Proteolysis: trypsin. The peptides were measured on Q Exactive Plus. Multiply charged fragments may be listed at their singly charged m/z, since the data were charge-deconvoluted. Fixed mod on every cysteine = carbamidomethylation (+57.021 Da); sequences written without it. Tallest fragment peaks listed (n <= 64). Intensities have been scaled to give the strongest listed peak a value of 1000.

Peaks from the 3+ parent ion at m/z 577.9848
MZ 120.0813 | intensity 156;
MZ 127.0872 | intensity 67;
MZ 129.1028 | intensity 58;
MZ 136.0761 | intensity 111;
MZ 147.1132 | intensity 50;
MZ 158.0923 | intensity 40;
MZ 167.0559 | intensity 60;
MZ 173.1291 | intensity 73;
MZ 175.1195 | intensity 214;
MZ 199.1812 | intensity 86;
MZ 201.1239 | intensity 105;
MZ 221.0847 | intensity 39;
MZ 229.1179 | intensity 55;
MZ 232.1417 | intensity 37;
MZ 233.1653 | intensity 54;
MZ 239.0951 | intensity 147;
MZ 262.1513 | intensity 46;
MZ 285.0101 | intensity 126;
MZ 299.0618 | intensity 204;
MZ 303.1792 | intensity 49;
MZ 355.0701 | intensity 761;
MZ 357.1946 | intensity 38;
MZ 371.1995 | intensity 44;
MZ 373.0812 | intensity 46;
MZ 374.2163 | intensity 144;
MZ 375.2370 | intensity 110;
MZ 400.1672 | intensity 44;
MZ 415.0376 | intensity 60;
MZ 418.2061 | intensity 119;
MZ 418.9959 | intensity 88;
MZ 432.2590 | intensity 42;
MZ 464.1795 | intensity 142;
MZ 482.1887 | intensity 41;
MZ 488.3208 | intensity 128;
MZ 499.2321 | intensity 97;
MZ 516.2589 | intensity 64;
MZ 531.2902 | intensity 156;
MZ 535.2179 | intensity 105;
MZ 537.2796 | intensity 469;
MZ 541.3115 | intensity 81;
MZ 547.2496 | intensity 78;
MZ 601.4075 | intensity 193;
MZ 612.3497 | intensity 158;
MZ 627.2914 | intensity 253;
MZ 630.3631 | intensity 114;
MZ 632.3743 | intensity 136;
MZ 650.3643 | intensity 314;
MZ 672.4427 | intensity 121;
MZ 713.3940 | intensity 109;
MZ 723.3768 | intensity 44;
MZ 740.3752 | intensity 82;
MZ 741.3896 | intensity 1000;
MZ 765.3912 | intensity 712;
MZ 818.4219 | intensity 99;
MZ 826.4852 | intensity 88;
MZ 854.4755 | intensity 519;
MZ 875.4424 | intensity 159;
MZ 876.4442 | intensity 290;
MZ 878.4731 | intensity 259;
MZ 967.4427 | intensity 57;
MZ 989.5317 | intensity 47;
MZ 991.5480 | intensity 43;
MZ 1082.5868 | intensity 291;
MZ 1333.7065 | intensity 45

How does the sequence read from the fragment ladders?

The 3+ precursor ion, m/z 577.9848, has neutral mass 1730.933 Da.

y-ion ladder, read starting at the C-terminus, from H2O plus a proton (19.018):
y1 175.1195: +156.1017 = R
y2 303.1792: +128.0597 = Q
y3 374.2163: +71.0371 = A
y4 537.2796: +163.0633 = Y
y5 650.3643: +113.0847 = L/I
y6 765.3912: +115.0269 = D
y7 878.4731: +113.0819 = L/I
From the final y ion to the full peptide (MH+): 853.47 = an unresolved gap

b ladder from the N-terminus, baseline proton = 1.007:
b 541.3115: +540.3042 = an unresolved gap
b 612.3497: +71.0382 = A
b 741.3896: +129.0399 = E
b 854.4755: +113.0859 = L/I
b 1082.5868: +228.1113 = a gap, perhaps D + L/I, or E + V, or M + P

From these steps alone: {540.3042}AELLDLYAQR. L stands for leucine or isoleucine, which have the same mass.

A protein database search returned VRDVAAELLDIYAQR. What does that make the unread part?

- VRDVA: calculated 540.302, observed 540.3042
Its calculated mass is 1730.932 Da, and the precursor gives 1730.933.

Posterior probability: 0.99
Ions assigned: 136.0761 (imm. Y), 158.0923 (y1-NH3), 175.1195 (y1), 201.1239 (internal LD-CO), 229.1179 (internal LD), 262.1513 (b5-H2O++), 303.1792 (y2), 374.2163 (y3), 537.2796 (y4), 541.3115 (b5), 612.3497 (b6), 650.3643 (y5), 713.3940 (a7), 723.3768 (b7-H2O), 741.3896 (b7), 765.3912 (y6), 826.4852 (a8), 854.4755 (b8), 878.4731 (y7), 1082.5868 (b10)